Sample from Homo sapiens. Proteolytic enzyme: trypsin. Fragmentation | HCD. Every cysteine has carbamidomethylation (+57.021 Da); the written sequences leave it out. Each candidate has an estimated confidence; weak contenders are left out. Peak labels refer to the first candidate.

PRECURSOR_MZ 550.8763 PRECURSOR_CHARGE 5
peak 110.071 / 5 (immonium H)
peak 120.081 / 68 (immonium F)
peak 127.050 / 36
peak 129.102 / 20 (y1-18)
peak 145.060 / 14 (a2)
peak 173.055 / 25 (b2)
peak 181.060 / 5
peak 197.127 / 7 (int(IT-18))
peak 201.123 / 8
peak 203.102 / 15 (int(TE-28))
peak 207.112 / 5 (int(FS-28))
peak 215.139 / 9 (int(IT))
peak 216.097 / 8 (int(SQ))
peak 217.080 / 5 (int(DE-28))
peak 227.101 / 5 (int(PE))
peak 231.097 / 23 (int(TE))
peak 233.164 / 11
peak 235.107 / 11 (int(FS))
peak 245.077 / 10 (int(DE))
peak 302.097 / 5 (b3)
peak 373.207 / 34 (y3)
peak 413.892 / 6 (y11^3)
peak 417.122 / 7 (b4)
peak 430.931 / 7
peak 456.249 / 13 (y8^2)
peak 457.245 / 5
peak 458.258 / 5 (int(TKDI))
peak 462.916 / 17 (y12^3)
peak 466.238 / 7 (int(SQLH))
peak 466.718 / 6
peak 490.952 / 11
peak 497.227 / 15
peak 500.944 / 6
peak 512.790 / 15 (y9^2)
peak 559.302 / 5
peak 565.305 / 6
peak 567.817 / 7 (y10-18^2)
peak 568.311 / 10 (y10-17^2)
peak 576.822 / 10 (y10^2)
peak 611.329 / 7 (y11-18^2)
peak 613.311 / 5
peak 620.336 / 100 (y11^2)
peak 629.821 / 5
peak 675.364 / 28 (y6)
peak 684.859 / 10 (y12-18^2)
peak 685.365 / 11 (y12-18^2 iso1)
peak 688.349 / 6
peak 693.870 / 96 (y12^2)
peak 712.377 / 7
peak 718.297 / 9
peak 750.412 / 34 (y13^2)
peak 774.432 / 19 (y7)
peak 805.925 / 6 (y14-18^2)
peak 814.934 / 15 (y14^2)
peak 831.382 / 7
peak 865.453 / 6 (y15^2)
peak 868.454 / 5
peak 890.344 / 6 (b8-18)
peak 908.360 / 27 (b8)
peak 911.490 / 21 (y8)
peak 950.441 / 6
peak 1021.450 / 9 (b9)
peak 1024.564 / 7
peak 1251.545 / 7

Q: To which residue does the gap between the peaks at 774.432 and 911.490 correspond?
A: The difference is 137.058, which corresponds to histidine (H), residue mass 137.059.

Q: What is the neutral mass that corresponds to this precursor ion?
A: It is 2749.345 Da, since (m/z − 1.00728) × 5 gives that value.

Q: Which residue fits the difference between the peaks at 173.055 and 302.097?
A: The step is 129.042; glutamate (E) has residue mass 129.043 and matches it.

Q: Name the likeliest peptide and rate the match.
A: GDEDFTKDITELFSQLHVSSKPEK, 99%

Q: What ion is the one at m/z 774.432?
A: m/z 774.432 is y7: the last 7 residues (VSSKPEK), charge 1+.

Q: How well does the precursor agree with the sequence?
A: Referenced to the computed m/z of 550.8762, the error is +0.2 ppm.